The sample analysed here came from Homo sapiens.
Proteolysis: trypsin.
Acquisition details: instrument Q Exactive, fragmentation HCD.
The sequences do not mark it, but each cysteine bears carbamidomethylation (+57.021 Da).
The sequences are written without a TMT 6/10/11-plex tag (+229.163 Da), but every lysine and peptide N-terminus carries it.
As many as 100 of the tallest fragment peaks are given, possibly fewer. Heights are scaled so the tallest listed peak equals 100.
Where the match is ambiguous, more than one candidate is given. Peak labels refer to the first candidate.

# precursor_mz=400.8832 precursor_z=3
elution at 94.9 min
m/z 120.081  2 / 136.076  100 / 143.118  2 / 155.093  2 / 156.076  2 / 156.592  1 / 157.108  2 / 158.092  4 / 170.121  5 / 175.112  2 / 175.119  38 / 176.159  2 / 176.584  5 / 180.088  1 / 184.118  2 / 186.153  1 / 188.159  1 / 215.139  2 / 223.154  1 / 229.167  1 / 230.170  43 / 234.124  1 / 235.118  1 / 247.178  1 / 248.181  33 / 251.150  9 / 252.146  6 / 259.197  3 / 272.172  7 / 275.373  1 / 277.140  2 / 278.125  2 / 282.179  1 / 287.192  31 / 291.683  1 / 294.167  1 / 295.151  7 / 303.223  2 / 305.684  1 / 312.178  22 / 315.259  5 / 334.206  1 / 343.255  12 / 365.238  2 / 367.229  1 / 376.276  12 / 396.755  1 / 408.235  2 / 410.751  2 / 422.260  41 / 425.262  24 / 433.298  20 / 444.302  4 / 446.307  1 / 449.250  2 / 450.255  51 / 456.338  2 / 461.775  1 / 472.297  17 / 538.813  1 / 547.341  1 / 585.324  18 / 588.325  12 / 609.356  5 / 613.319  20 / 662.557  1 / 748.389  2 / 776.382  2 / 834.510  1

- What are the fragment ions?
  136.076	immonium Y
156.592	y2++
157.108	y1-H2O
158.092	y1-NH3
175.119	y1
223.154	int LH-CO
230.170	whole tag
251.150	int LH
259.197	a1
287.192	b1
294.167	y2-H2O
295.151	y2-NH3
312.178	y2
408.235	y3-NH3
422.260	a2
425.262	y3
450.255	b2
585.324	a3
588.325	y4
613.319	b3
748.389	a4
776.382	b4

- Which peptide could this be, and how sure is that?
  GYYYLHR 0.99

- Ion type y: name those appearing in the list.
  y1, y2, y3 and y4.

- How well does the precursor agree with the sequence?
  Calculated m/z 400.8836 implies an error of -1.0 ppm.

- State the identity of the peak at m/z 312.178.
  m/z 312.178 is assigned as y2, that is, the last 2 residues (HR), charge 1+.